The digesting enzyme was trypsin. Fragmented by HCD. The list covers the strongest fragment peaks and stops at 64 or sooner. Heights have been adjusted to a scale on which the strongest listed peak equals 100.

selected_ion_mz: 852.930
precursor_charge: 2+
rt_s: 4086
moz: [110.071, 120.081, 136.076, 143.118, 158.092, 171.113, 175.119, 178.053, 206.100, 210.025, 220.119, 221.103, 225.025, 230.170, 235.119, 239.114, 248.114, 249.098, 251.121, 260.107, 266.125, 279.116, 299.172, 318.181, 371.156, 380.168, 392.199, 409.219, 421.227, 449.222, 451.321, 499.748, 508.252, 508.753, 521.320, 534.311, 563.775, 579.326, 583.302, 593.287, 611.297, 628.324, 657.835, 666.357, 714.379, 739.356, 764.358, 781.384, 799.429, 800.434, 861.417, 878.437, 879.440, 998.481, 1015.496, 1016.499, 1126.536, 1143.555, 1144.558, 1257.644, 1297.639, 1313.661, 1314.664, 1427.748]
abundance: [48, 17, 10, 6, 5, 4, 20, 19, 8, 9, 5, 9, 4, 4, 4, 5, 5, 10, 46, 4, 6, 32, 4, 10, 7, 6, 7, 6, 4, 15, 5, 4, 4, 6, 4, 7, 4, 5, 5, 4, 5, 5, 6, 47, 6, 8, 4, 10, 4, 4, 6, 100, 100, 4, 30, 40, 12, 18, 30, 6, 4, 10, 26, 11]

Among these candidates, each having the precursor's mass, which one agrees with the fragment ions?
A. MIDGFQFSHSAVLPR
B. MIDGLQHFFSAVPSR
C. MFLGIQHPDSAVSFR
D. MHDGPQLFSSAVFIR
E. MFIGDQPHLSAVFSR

Answer: C

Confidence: near certain, 99%
Peaks accounted for: 110.071 -> Imm-H, 120.081 -> Imm-F, 143.118 -> LG-CO internal, 158.092 -> y1-NH3, 171.113 -> LG internal, 175.119 -> y1, 235.119 -> HP internal, 251.121 -> a2, 266.125 -> QH internal, 279.116 -> b2, 299.172 -> GIQ internal, 318.181 -> FLG internal, 371.156 -> PDSA internal, 392.199 -> b3, 409.219 -> y3, 421.227 -> a4, 449.222 -> b4, 508.252 -> y9^2+, 563.775 -> b10^2+, 579.326 -> y5, 666.357 -> y6, 764.358 -> y7-NH3, 781.384 -> y7, 861.417 -> y8-NH3, 878.437 -> y8, 879.440 -> y8 isotope, 1015.496 -> y9, 1126.536 -> b10, 1143.555 -> y10, 1313.661 -> y12